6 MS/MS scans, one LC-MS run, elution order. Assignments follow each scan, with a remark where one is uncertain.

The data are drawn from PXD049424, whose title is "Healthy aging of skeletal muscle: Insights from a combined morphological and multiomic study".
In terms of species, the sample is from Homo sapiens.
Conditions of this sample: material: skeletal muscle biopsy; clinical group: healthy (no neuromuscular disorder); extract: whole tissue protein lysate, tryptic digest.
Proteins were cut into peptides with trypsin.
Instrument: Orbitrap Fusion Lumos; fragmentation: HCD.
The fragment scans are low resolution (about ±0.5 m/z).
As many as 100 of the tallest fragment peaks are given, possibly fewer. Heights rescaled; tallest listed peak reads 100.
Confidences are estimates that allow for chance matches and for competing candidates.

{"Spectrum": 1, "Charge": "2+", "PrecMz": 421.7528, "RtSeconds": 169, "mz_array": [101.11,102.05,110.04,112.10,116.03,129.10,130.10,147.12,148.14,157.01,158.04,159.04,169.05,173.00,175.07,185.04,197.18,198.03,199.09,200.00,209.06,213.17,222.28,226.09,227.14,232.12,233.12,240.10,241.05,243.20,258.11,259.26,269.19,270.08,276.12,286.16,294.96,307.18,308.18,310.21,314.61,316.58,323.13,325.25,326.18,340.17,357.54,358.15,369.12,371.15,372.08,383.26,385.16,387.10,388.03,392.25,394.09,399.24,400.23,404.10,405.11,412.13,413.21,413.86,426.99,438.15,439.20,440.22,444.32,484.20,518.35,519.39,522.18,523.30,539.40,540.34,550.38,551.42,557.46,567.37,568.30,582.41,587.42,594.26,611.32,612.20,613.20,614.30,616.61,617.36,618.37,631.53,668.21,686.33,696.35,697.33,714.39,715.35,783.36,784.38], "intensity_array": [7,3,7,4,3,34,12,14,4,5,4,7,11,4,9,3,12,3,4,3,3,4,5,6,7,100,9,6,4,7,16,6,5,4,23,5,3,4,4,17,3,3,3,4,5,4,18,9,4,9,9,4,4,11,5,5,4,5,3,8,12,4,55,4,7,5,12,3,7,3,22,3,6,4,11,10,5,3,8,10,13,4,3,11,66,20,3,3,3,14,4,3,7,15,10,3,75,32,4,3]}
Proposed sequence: KPVLEEK
Match confidence: 99%
Cleavages seen: 6 of 6
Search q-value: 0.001
Neutral mass: 841.491 Da
Order not shown by the fragments: none
Assigned peaks: 147.12 [y1]; 276.12 [y2]; 405.11 [y3]; 518.35 [y4]; 617.36 [y5]; 714.39 [y6]; 226.09 [b2]; 325.25 [b3]; 567.37 [b5]; 696.35 [b6]; 129.10 [y1-H2O]; 258.11 [y2-H2O]; 387.10 [y3-H2O]; 209.06 [b2-NH3]; 307.18 [b3-H2O]; 308.18 [b3-NH3]; 550.38 [b5-NH3]; 101.11 [a1]; 539.40 [a5]; 413.21 [parent-H2O^2+]; 519.39 [y4 iso1]; 618.37 [y5 iso1]; 715.35 [y6 iso1]

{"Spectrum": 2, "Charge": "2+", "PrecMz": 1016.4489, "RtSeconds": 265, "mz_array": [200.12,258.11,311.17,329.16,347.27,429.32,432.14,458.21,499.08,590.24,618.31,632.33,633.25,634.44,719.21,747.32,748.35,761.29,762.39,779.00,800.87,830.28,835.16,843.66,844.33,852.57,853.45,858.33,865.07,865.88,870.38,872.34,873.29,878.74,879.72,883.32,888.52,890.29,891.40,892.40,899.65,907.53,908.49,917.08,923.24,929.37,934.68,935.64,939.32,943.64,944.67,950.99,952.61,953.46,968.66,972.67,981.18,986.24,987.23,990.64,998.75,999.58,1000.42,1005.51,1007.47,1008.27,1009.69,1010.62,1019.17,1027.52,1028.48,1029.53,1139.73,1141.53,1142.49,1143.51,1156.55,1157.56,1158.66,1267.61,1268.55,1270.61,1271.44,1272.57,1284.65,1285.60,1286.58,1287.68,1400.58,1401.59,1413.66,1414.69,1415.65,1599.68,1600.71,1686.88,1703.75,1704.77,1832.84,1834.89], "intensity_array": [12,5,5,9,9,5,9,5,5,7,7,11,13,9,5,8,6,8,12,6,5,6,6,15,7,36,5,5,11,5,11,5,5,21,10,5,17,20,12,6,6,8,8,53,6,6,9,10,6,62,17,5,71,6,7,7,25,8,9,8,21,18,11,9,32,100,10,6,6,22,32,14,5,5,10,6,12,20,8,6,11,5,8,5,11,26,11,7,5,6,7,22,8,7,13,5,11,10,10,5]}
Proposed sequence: AKECWEQ[+0.9840]EHEEREAEK
Match confidence: 90%
Neutral mass: 2030.883 Da
Assigned peaks: 347.27 [y3]; 632.33 [y5]; 761.29 [y6]; 1027.52 [y8]; 1156.55 [y9]; 1285.60 [y10]; 1414.69 [y11]; 1600.71 [y12]; 800.87 [y12^2+]; 1703.75 [y13]; 852.57 [y13^2+]; 1832.84 [y14]; 917.08 [y14^2+]; 981.18 [y15^2+]; 200.12 [b2]; 329.16 [b3]; 432.14 [b4]; 618.31 [b5]; 747.32 [b6]; 1005.51 [b8]; 1142.49 [b9]; 1271.44 [b10]; 1400.58 [b11]; 943.64 [b15^2+]; 258.11 [y2-H2O]; 458.21 [y4-H2O]; 872.34 [y7-H2O]; 1267.61 [y10-H2O]; 1268.55 [y10-NH3]; 311.17 [b3-H2O]; 858.33 [b7-H2O]; 590.24 [a5]; 843.66 [b13^2+ or y13-H2O^2+]; 1007.47 [parent-H2O^2+]; 1008.27 [parent-NH3^2+]; 1143.51 [b9 iso1]; 1272.57 [b10 iso1]; 1286.58 [y10 iso1]; 1415.65 [y11 iso1]; 1704.77 [y13 iso1]

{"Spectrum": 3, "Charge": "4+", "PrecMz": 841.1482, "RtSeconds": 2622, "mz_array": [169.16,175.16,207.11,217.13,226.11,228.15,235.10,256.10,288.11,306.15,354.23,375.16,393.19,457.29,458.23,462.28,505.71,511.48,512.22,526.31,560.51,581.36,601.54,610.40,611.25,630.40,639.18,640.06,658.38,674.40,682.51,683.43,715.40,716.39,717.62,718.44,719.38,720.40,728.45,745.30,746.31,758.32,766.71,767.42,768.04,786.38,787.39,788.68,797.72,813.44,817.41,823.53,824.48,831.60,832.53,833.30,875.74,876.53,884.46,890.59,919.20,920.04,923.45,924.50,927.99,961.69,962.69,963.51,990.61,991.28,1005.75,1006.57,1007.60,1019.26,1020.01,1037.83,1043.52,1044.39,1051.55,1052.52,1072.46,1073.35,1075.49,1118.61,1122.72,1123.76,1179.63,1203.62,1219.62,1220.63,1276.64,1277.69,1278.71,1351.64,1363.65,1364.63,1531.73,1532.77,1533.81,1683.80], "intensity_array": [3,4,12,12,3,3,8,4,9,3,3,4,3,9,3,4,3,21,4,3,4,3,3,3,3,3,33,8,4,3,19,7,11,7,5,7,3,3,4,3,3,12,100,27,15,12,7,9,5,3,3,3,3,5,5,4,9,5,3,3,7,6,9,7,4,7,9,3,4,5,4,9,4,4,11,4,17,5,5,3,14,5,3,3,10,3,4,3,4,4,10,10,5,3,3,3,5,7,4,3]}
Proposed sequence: FSASSTLSSHITMSSSAFPASPKQ[Deamidated]HAGSNPGQR
Match confidence: 30%
Alternatives: none of these, probability 70%
Neutral mass: 3360.564 Da
Assigned peaks: 175.16 [y1]; 457.29 [y4]; 658.38 [y6]; 715.40 [y7]; 786.38 [y8]; 923.45 [y9]; 1277.69 [y12]; 639.18 [y12^2+]; 1364.63 [y13]; 1532.77 [y15]; 766.71 [y15^2+]; 875.74 [y17^2+]; 1006.57 [y20^2+]; 1122.72 [y22^2+]; 235.10 [b2]; 306.15 [b3]; 393.19 [b4]; 581.36 [b6]; 1118.61 [b11]; 1219.62 [b12]; 610.40 [b12^2+]; 217.13 [b2-H2O]; 288.11 [b3-H2O]; 375.16 [b4-H2O]; 207.11 [a2]; 1072.46 [y32^3+ or y21^2+]; 458.23 [y4 iso1]; 716.39 [y7 iso1]; 787.39 [y8 iso1]; 1220.63 [b12 iso1]; 1278.71 [y12 iso1]; 1533.81 [y15 iso1]

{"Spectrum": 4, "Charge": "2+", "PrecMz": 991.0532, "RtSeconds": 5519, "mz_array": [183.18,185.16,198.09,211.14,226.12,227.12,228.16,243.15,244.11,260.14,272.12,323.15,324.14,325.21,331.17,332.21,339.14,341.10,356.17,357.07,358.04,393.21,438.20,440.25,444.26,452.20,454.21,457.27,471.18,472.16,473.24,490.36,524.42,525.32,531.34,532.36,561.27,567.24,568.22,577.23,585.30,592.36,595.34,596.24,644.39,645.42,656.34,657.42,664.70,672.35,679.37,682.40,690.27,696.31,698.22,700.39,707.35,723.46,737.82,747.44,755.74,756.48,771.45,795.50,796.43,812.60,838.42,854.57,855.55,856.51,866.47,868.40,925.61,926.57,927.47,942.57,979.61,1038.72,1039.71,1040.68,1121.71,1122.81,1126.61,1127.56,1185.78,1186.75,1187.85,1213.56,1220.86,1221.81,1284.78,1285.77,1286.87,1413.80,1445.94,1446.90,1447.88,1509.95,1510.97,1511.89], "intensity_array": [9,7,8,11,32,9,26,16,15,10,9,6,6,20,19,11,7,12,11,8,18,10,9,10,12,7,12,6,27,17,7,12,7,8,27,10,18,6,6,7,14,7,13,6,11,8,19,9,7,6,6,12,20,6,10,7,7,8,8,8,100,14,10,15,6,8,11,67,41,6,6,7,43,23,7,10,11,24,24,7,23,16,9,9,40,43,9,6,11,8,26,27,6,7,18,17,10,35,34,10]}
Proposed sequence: INQDPQ[Deamidated]VM[Oxidation]LAPLISIALK
Match confidence: 50%
Alternatives: none of these, probability 50%
Neutral mass: 1980.092 Da
Assigned peaks: 260.14 [y2]; 331.17 [y3]; 444.26 [y4]; 531.34 [y5]; 644.39 [y6]; 854.57 [y8]; 925.61 [y9]; 1038.72 [y10]; 1185.78 [y11]; 1284.78 [y12]; 1413.80 [y13]; 707.35 [y13^2+]; 755.74 [y14^2+]; 228.16 [b2]; 356.17 [b3]; 471.18 [b4]; 796.43 [b7]; 243.15 [y2-NH3]; 211.14 [b2-NH3]; 339.14 [b3-NH3]; 454.21 [b4-NH3]; 679.37 [b6-H2O]; 532.36 [y5 iso1]; 855.55 [y8 iso1]; 926.57 [y9 iso1]

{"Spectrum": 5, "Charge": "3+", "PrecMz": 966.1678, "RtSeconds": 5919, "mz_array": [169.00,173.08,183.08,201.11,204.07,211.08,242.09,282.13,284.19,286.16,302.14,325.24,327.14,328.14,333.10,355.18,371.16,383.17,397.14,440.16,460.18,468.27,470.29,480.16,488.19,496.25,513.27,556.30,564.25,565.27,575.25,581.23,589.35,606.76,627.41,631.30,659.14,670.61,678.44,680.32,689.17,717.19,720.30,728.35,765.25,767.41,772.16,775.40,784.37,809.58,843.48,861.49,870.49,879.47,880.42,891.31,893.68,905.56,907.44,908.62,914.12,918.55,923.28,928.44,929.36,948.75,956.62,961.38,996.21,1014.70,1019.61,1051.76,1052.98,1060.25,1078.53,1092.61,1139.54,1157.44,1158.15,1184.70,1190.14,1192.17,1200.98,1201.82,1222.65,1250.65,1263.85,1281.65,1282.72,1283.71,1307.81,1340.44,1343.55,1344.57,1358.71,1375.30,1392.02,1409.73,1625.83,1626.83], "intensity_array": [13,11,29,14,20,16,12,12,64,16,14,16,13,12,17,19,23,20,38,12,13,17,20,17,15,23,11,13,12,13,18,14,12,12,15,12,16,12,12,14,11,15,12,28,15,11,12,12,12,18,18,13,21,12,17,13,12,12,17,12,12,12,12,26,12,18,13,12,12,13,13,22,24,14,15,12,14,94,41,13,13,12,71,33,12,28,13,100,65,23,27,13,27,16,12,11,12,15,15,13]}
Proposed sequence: LPADVSPINYSLCLKPDLLDFTFEGK picked at isotope +1
Match confidence: 70%
Alternatives: LPADVSPIN[+0.9840]YSLCLKPDLLDFTFEGK, probability 15%; none of these, probability 15%
The 1 Da shift has two readings: isotope or deamidation.
Neutral mass: 2895.482 Da (M+1 peak)
Assigned peaks, assuming the first: 204.07 [y2]; 333.10 [y3]; 480.16 [y4]; 581.23 [y5]; 728.35 [y6]; 843.48 [y7]; 1281.65 [y11]; 1409.73 [y12]; 1625.83 [y14]; 1200.98 [y21^2+]; 1307.81 [y23^2+]; 211.08 [b2]; 282.13 [b3]; 397.14 [b4]; 496.25 [b5]; 680.32 [b7]; 907.44 [b9]; 914.12 [b17^2+]; 1158.15 [b21^2+]; 1375.30 [b25^2+]; 564.25 [y5-NH3]; 565.27 [b6-H2O]; 775.40 [b8-H2O]; 1139.54 [b11-H2O]; 678.44 [b13-H2O^2+]; 183.08 [a2]; 468.27 [a5]; 879.47 [a9]; 1157.44 [y20^2+ or b11]; 908.62 [b9 iso1]; 1282.72 [y11 iso1]; 1626.83 [y14 iso1]

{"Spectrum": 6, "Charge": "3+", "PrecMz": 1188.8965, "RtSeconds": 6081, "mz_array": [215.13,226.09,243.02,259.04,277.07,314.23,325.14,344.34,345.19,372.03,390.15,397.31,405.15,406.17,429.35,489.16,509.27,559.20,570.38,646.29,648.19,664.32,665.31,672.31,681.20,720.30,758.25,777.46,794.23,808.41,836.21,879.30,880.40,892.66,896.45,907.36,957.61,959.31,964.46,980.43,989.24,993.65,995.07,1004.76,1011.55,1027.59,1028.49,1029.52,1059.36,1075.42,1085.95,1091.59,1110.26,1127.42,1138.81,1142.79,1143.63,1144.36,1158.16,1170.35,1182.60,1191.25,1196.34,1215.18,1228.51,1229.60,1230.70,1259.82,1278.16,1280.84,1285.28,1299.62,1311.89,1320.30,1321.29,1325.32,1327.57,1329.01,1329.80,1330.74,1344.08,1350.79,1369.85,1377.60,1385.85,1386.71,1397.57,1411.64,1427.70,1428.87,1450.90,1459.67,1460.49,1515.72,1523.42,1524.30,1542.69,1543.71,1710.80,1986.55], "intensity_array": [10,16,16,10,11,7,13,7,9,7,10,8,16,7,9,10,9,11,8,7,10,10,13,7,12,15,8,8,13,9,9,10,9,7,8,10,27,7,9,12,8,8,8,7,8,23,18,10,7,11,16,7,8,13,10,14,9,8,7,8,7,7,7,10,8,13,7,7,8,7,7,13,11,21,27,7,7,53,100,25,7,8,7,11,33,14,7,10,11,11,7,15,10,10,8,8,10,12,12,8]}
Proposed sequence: IEFEQFLPMMQAISN[Deamidated]NKDQATYEDFVEGLR
Match confidence: 25%
Alternatives: IEFEQFLPMMQAISNNKDQ[Deamidated]ATYEDFVEGLR, probability 25%; IEFEQFLPMMQAISNNKDQATYEDFVEGLR picked at isotope +1, probability 20%; IEFEQFLPMMQAISNN[Deamidated]KDQATYEDFVEGLR, probability 15%; none of these, probability 15%
Neutral mass: 3563.668 Da
Assigned peaks, assuming the first: 345.19 [y3]; 720.30 [y6]; 964.46 [y8]; 1127.42 [y9]; 1228.51 [y10]; 1299.62 [y11]; 1427.70 [y12]; 1542.69 [y13]; 1085.95 [y19^2+]; 1329.80 [y23^2+]; 1385.85 [y24^2+]; 1459.67 [y25^2+]; 1059.36 [y27^3+]; 243.02 [b2]; 390.15 [b3]; 794.23 [b6]; 907.36 [b7]; 372.03 [b3-H2O]; 215.13 [a2]; 1428.87 [y12 iso1]